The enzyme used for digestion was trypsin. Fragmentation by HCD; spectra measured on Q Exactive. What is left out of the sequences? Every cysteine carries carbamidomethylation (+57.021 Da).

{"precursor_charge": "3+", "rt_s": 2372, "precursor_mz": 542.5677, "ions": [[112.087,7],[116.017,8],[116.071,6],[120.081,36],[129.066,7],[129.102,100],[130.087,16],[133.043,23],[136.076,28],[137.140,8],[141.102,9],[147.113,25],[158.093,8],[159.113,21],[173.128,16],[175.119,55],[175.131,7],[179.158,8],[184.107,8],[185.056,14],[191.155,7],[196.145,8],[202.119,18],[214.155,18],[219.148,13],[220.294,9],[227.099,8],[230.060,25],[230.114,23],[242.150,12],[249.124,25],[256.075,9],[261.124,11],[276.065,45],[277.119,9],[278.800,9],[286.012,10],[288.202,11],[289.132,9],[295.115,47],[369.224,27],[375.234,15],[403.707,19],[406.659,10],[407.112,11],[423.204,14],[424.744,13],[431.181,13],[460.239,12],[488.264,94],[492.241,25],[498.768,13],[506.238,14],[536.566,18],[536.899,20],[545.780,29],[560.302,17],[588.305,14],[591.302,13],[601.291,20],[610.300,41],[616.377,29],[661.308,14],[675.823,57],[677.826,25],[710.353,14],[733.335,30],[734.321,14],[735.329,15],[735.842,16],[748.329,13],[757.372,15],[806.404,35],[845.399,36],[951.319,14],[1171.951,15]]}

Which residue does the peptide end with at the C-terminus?
Residue: arginine (R).

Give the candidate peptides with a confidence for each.
CDMEDERVVSTER [0.99]

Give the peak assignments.
y8^2+ 488.264
y11^2+ 675.823
y1 175.119
b2 276.065
y10^2+ 610.300
y12^2+ 733.335
y9^2+ 545.780
y4 492.241
a1 133.043
parent-17^3+ 536.899
y10-18^2+ 601.291
parent-18^3+ 536.566
y5 591.302
b3 407.112
y1-17 158.093
R-17 immonium 112.087

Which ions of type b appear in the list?
b2 and b3.

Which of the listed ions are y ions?
y1, y4, y5, y8, y9, y10, y11 and y12.